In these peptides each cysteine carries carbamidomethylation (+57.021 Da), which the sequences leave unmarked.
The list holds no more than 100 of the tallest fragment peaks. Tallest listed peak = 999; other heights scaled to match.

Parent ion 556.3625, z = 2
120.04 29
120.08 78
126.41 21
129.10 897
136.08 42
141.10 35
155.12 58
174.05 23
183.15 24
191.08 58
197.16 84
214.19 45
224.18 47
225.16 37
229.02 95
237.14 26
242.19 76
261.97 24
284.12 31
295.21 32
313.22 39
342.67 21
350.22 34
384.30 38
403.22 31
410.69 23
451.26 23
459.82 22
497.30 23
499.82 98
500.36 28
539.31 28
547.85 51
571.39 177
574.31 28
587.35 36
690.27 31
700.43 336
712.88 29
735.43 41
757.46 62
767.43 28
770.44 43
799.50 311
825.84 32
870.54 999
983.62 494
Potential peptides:
1. KLAVEAVLRL (confidence 99%)
Elemental formula: C51H94N14O13; Matched intensity: 55%; Cleavages seen: 6 of 9; Taxon: Homo sapiens; Residues the ladder does not order: V7-L10
Peak annotations: 214.19 a2, 224.18 b2-H2O, 225.16 b2-NH3, 242.19 b2, 295.21 b3-H2O, 313.22 b3, 500.36 y4, 547.85 prec-NH3 2+, 571.39 y5, 700.43 y6, 799.50 y7, 870.54 y8, 983.62 y9

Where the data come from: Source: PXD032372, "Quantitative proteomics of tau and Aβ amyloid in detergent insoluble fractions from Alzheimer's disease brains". Organism(s): Homo sapiens. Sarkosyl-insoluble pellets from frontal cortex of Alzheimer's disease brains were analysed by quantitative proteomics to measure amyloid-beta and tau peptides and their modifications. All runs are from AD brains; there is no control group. The sample: material: frontal cortex; clinical group: Alzheimer's disease. Digestion enzyme: Lys-N. The peptide ions were fragmented by HCD; the mass spectrometer was Orbitrap Eclipse.